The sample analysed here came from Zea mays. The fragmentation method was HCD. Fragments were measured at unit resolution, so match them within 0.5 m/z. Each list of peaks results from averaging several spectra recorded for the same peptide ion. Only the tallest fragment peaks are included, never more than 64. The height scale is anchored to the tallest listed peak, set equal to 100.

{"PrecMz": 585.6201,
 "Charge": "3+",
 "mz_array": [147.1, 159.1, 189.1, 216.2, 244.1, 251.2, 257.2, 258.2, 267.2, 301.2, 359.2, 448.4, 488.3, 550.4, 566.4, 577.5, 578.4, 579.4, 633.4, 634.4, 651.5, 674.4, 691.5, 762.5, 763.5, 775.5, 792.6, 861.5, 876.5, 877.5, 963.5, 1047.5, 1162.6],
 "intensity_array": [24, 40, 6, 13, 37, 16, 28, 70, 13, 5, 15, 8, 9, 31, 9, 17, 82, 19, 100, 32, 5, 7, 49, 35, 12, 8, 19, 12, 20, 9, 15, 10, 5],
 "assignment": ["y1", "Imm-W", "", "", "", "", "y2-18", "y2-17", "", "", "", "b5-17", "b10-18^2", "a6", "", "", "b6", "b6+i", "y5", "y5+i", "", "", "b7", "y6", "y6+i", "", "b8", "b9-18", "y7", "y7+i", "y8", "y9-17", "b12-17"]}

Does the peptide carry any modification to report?
None to report.

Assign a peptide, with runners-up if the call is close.
1. GGNVHIITSNEGWDQK (99%)

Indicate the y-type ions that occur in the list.
y1, y5, y6, y7 and y8.

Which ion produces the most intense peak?
The peak at m/z 633.4 comes from y5, that is, the last 5 residues (GWDQK), charge 1+.

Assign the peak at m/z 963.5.
Peak at m/z 963.5, assigned y8: the last 8 residues (SNEGWDQK), charge 1+.

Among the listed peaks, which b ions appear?
b6, b7 and b8.